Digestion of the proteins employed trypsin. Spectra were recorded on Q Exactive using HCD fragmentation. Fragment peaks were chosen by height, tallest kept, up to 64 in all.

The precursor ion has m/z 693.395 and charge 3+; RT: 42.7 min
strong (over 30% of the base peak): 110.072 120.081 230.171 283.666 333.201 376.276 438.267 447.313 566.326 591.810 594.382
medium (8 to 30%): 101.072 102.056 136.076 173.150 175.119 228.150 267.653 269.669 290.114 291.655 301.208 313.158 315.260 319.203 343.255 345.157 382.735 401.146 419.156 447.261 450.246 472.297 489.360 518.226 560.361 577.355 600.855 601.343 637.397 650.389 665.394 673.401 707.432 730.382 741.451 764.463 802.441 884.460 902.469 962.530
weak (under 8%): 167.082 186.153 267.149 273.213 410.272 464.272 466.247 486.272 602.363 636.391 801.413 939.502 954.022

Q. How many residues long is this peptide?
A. 13 residues.

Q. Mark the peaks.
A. 230.171 (whole tag); 120.081 (imm. F); 175.119 (y1); 601.343 (b3); 600.855 (b6^2); 472.297 (b2); 101.072 (imm. Q); 650.389 (b7^2); 343.255 (b1); 102.056 (imm. E); 450.246 (y3); 315.260 (a1)

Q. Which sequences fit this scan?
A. [TMT6plex]-IEEQK[TMT6plex]NVLSEFQR (0.99)